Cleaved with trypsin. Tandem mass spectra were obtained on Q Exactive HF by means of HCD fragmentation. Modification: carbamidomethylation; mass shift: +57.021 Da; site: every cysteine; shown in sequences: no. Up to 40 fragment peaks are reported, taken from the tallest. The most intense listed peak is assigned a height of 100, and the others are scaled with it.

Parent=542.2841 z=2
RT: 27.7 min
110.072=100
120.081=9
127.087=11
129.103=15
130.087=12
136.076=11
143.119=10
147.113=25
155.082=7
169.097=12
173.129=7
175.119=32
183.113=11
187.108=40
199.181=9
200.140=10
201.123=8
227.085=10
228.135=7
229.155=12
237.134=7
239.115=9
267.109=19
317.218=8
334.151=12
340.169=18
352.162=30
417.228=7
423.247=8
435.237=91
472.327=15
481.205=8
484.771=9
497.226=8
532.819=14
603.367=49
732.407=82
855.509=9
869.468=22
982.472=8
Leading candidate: DVHEMALIR [99%]
Formula: C46H78N14O14S
Precursor mass error: -0.6 ppm
Bonds covered: 6 of 8
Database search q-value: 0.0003
Labelled peaks: 110.072: Imm-H; 175.119: y1; 187.108: a2; 237.134: int(VH); 239.115: int(HE-CO); 267.109: int(HE); 334.151: b3-H2O; 352.162: b3; 435.237: y7(2+); 472.327: y4; 481.205: b4; 484.771: y8(2+); 603.367: y5; 732.407: y6; 869.468: y7